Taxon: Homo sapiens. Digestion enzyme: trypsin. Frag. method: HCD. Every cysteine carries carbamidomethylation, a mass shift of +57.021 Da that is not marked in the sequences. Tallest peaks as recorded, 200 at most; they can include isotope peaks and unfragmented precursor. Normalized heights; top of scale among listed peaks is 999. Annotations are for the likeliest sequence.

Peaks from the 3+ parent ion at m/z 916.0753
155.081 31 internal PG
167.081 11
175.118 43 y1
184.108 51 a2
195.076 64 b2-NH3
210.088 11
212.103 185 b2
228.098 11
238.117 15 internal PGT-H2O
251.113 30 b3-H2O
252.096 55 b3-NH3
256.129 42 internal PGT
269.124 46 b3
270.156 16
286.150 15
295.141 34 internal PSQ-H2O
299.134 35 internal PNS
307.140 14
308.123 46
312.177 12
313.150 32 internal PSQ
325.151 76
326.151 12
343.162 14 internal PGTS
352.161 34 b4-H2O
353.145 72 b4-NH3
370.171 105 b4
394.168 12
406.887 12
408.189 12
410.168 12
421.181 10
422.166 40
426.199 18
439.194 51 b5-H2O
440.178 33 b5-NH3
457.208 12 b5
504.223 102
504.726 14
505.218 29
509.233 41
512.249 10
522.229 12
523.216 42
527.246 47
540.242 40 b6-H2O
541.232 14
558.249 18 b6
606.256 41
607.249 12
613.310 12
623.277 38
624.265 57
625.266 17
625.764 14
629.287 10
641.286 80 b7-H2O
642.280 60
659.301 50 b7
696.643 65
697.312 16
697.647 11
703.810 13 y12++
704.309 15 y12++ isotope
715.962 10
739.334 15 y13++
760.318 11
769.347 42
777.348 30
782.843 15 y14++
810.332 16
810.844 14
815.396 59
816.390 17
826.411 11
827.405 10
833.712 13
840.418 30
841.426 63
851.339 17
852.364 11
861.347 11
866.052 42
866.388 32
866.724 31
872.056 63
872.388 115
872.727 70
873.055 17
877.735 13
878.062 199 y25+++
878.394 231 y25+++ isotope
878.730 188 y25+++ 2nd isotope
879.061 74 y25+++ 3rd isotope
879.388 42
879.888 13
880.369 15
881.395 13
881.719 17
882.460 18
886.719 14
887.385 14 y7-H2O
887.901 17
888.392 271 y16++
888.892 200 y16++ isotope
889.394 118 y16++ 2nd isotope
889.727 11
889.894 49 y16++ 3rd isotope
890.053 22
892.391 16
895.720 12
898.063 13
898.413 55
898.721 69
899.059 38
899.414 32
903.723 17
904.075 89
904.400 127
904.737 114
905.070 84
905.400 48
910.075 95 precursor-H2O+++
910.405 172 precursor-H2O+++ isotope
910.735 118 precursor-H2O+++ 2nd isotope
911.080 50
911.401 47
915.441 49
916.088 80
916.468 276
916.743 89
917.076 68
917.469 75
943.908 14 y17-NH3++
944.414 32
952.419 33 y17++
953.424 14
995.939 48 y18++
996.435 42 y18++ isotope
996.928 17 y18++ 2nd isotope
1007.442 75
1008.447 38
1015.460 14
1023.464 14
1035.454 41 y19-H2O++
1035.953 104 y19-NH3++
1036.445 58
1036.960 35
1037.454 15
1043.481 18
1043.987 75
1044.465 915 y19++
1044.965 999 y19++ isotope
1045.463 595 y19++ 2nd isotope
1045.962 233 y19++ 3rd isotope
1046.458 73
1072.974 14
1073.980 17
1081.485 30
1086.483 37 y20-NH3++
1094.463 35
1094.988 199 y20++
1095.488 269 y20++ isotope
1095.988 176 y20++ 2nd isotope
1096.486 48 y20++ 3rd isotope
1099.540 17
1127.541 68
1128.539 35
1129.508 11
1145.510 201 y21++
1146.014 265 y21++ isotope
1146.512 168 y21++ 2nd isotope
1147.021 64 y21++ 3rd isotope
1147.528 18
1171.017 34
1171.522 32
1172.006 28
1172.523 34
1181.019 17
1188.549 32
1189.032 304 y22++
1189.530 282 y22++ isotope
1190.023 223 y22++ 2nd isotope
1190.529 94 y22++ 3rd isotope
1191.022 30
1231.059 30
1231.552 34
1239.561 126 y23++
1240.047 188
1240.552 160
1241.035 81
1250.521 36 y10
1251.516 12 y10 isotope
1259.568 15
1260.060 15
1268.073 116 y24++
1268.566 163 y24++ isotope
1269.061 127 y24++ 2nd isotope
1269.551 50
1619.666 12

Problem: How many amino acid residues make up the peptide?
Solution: 26 residues long.

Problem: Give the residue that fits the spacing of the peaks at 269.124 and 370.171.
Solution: For a gap of 101.047, the match is threonine (T), with residue mass 101.048.

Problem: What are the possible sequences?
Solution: NPGTSTTPSQPNSAGVQ[Deamidated]DTEMGPCRR - 98%